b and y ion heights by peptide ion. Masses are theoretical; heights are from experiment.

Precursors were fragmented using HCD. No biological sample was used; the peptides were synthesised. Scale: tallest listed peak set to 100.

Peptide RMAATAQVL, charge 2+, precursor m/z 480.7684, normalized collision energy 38
(730.366 100) <b7>
(602.308 64) <b6>
(531.271 46) <b5>
(132.102 20) <y1>
(231.170 14) <y2>
(430.223 13) <b4>
(359.186 5) <b3>
(829.435 3) <b8>
(266.139 2) <b5^2>
(288.149 1) <b2>

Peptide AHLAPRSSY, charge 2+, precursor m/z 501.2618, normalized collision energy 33
(793.420 100) <y7>
(209.103 78) <b2>
(680.336 59) <y6>
(609.299 24) <y5>
(465.743 23) <y8^2>
(322.187 20) <b3>
(182.081 2) <y1>
(393.224 2) <b4>
(512.246 1) <y4>

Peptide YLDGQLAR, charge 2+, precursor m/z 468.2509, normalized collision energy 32
(659.347 100) <y6>
(544.320 39) <y5>
(772.431 28) <y7>
(277.155 7) <b2>
(175.119 5) <y1>
(246.156 4) <y2>
(359.240 4) <y3>
(487.299 3) <y4>

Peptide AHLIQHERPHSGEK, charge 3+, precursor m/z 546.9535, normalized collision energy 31
(715.879 100) <y12^2>
(209.103 67) <b2>
(659.337 45) <y11^2>
(322.187 21) <b3>
(602.794 15) <y10^2>
(538.765 10) <y9^2>
(746.874 8) <b13^2>
(147.113 7) <y1>
(420.209 7) <y4>
(654.321 6) <y6>
(1076.523 6) <y9>
(810.422 4) <y7>
(939.464 4) <y8>
(333.177 3) <y3>
(610.326 3) <b10^2>
(682.353 3) <b12^2>
(405.714 2) <y7^2>
(435.271 2) <b4>
(563.330 2) <b5>
(784.408 2) <y13^2>
(1204.582 2) <y10>
(276.155 1) <y2>
(493.270 1) <b8^2>

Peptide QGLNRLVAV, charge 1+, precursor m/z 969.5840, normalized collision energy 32
(569.315 100) <b5>
(852.505 99) <b8>
(781.468 52) <b7>
(682.399 34) <b6>
(299.171 28) <b3>
(671.420 19) <y6>
(413.214 16) <b4>
(557.377 15) <y5>

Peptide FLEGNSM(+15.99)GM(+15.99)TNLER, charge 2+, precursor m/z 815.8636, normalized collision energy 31
(261.160 100) <b2>
(836.393 46) <y7>
(175.119 39) <y1>
(304.162 37) <y2>
(632.336 37) <y5>
(531.289 26) <y4>
(417.246 23) <y3>
(1070.460 17) <y9>
(1241.525 17) <y11>
(390.202 15) <b3>
(983.428 13) <y8>
(1370.568 12) <y12>
(779.372 8) <y6>
(535.734 7) <y9^2>
(1184.503 6) <y10>
(447.224 5) <b4>
(561.267 5) <b5>
(492.218 4) <y8^2>
(685.787 4) <y12^2>
(621.266 3) <y11^2>
(648.299 3) <b6>
(742.329 3) <y13^2>
(592.755 2) <y10^2>

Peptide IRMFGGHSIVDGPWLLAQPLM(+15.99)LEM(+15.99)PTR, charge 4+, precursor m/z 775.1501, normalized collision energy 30
(777.388 100) <b14^2>
(833.930 85) <b15^2>
(1119.554 53) <y9>
(560.280 46) <y9^2>
(635.822 30) <b12^2>
(890.472 22) <b16^2>
(373.219 20) <y3>
(909.417 18) <y7>
(684.348 17) <b13^2>
(762.381 17) <y6>
(649.297 15) <y5>
(925.990 15) <b17^2>
(443.721 11) <b8^2>
(607.311 10) <b11^2>
(520.255 9) <y4>
(556.289 9) <b15^3>
(999.519 9) <b9>
(1213.615 9) <b11>
(1247.612 8) <y10>
(175.119 7) <y1>
(518.594 7) <b14^3>
(990.020 7) <b18^2>
(1098.588 7) <b10>
(1270.636 7) <b12>
(624.310 6) <y10^2>
(799.403 6) <b7>
(1000.503 6) <y17^2>
(549.797 5) <b10^2>
(662.344 5) <b6>
(1318.649 5) <y11>
(886.435 4) <b8>
(500.263 3) <b9^2>
(201.120 2) <b3^2>
(605.323 2) <b5>
(405.210 1) <b11^3>
(511.754 1) <y8^2>

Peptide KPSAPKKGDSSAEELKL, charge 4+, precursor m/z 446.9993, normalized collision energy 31
(260.197 100) <y2>
(577.812 82) <b12^2>
(631.366 79) <y5>
(502.324 68) <y4>
(542.293 66) <b11^2>
(373.281 50) <y3>
(132.102 39) <y1>
(226.155 29) <b2>
(384.224 26) <b4>
(642.333 24) <b13^2>
(702.403 24) <y6>
(706.854 18) <b14^2>
(438.737 16) <y8^2>
(498.777 13) <b10^2>
(552.965 13) <y16^3>
(481.277 11) <b5>
(157.097 5) <b3^2>